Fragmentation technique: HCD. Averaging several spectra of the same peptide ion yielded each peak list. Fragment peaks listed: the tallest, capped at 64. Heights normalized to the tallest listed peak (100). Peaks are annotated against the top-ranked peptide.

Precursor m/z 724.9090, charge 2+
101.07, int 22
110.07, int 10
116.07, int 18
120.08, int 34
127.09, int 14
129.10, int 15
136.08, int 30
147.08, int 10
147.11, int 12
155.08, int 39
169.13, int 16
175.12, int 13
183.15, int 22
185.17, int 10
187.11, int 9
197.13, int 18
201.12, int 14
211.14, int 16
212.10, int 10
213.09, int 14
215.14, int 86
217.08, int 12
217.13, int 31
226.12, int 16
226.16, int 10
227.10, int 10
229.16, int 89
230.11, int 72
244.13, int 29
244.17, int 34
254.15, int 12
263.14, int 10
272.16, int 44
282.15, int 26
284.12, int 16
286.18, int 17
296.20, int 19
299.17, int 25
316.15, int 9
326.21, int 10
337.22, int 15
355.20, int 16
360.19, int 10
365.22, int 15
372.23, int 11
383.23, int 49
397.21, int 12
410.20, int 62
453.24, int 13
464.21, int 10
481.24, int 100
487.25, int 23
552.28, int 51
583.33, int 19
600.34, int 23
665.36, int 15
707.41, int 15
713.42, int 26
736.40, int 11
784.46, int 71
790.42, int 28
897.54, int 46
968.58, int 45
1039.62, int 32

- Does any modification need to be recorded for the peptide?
  Yes, cyclisation to pyroglutamate on E1.

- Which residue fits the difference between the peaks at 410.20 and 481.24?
  For a gap of 71.04, the match is alanine (A), with residue mass 71.04.

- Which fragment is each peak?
  Q immonium at 101.07, y1-18 at 129.10, y1 at 147.11, y2-18 at 226.16, y2 at 244.17, a3 at 254.15, b3 at 282.15, VAQ internal at 299.17, y3-17 at 355.20, y3 at 372.23, b4 at 410.20, b5-17 at 464.21, b5 at 481.24, y4 at 487.25, b6 at 552.28, y5 at 600.34, b7 at 665.36, y6 at 713.42, b8 at 736.40, y7 at 784.46, y8 at 897.54, y9 at 968.58, y10 at 1039.62

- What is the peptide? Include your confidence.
  E[Glu->pyro-Glu]VAQAAIALIDQPK
Confidence: firm, 99%

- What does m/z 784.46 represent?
  Ion y7 is the peak at m/z 784.46: the last 7 residues (ALIDQPK), charge 1+.

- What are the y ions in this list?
  y1, y2, y3, y4, y5, y6, y7, y8, y9 and y10.